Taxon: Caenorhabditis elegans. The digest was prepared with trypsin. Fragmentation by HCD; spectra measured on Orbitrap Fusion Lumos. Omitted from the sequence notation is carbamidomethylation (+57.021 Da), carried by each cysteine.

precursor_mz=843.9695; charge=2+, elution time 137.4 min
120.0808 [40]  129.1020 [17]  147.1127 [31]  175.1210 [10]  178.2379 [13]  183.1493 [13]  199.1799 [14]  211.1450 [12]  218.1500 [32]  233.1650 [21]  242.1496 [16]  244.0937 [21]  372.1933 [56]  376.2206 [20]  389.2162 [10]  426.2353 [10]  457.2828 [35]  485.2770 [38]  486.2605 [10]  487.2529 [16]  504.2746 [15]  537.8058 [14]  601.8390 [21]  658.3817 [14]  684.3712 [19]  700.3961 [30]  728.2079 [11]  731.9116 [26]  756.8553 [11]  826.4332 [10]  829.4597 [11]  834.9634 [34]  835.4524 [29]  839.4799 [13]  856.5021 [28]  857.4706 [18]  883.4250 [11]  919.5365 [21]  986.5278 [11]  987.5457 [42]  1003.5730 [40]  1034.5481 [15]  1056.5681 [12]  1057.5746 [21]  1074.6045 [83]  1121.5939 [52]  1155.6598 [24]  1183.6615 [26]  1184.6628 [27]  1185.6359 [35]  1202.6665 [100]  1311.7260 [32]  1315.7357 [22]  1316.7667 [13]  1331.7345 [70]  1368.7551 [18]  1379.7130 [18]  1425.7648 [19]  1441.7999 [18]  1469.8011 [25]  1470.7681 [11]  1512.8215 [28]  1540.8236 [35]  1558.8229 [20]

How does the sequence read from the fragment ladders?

With a charge of 2+, the precursor at m/z 843.9695 amounts to 1685.924 Da as a neutral molecule.

y series (read from the C-terminus; start 19.018, water plus a proton):
y1 147.1127: +128.0949 = K
y2 218.1500: +71.0373 = A
y4 376.2206: +158.0706 = a mass that would fit A + S, or G + T
y5 504.2746: +128.0540 = Q
y7 700.3961: +196.1215 = a mass that would fit P + V
y8 856.5021: +156.1060 = R
y9 1003.5730: +147.0709 = F
y10 1074.6045: +71.0315 = A
y11 1202.6665: +128.0620 = Q
y12 1315.7357: +113.0692 = L/I
Beyond the last y ion, up to the whole peptide (MH+): 371.20 = residues not identified by this step

b ladder (N-terminus first), start = proton (1.007):
b? 372.1933: +371.1860 = residues not identified by this step
b? 485.2770: +113.0837 = L/I
b? 684.3712: +199.0942 = a mass that would fit A + Q
b? 987.5457: +303.1745 = a mass that would fit F + R
b? 1183.6615: +196.1158 = a mass that would fit P + V
b? 1311.7260: +128.0645 = Q
b? 1368.7551: +57.0291 = G
b? 1469.8011: +101.0460 = T
b? 1540.8236: +71.0225 = A
Step from the last b ion to MH+ less water: 128.10 = K

Result: <gap 371.1860>LQAFR<gap 196.1158>QGTAK, incomplete where a mass is shown. I and L are not distinguished.

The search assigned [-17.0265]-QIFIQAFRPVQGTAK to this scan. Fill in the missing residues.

371.1860 = [-17.0265]-QIF (calculated 371.185)
196.1158 = PV (calculated 196.121)
Total: 1685.925 Da calculated, 1685.924 Da from the precursor.

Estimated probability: 99%
Annotation:
immonium F	120.0808
y1-H2O+	129.1020
y1+	147.1127
y2+	218.1500
int IQ	242.1496
b3+	372.1933
y4+	376.2206
int FIQ	389.2162
a4+	457.2828
b4+	485.2770
y5-H2O+	486.2605
y5-NH3+	487.2529
y5+	504.2746
y10++	537.8058
y11++	601.8390
y12++	658.3817
b6+	684.3712
y7+	700.3961
y13++	731.9116
precursor-H2O++	834.9634
precursor-NH3++	835.4524
y8-NH3+	839.4799
y8+	856.5021
y9-NH3+	986.5278
b8+	987.5457
y9+	1003.5730
y10-NH3+	1057.5746
y10+	1074.6045
b10+	1183.6615
y11-H2O+	1184.6628
y11-NH3+	1185.6359
y11+	1202.6665
b11+	1311.7260
y12+	1315.7357
b12+	1368.7551
a13+	1441.7999
b13+	1469.8011
b14+	1540.8236